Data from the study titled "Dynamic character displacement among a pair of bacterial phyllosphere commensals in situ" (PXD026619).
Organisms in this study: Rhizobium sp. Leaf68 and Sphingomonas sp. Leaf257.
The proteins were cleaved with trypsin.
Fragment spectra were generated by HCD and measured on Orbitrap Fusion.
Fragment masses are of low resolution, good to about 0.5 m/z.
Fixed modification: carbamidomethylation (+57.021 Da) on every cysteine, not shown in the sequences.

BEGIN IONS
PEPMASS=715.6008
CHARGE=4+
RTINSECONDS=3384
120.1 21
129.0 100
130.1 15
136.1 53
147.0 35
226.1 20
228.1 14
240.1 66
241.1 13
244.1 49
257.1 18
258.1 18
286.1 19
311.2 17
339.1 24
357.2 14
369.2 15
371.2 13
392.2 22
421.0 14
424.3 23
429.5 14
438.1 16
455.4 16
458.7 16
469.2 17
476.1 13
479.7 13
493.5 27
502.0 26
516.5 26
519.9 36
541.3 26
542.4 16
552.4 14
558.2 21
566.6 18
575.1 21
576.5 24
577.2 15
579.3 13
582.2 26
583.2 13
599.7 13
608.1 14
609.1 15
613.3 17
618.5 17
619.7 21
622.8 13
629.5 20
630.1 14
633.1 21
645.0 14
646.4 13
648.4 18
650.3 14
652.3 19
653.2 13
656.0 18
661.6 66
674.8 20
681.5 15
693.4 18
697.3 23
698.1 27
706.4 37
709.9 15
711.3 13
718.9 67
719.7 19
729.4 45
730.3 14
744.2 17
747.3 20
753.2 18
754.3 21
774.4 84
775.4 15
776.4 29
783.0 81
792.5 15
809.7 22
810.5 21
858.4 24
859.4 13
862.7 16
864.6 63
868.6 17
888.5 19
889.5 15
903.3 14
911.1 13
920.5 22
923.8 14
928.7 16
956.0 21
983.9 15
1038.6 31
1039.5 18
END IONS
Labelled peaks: y1 147.0, y3 424.3, y4 552.4, y5 681.5, y8 1038.6, y8 2+ 519.9, y11 2+ 661.6, y12 2+ 718.9, y13 2+ 783.0, y14 2+ 864.6, y15 2+ 928.7, b2 258.1, b3 357.2, b6 747.3, y1-H2O 129.0, b2-H2O 240.1, b3-H2O 339.1, b6-H2O 729.4, b7-H2O 858.4, parent-H2O 4+ 711.3, imm(F) 120.1, imm(Y) 136.1, b6-H2O M+1 730.3, b7-H2O M+1 859.4, y8 M+1 1039.5
Leading candidate: EQVKDFEQQYQDGLITQQEKYNK (firm, 99%)
Share of listed intensity explained: 38%
Bond coverage: 13 of 22
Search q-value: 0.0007
Source protein: DNA-directed RNA polymerase subunit beta' (rpoC, A0A147I2Q2)
Location: 658-680
Observed mass: 2858.374 Da
Order not shown by the fragments: E1-Q2, K4-F6, E7-Q8, G13-I15, T16-Q18, Y21-N22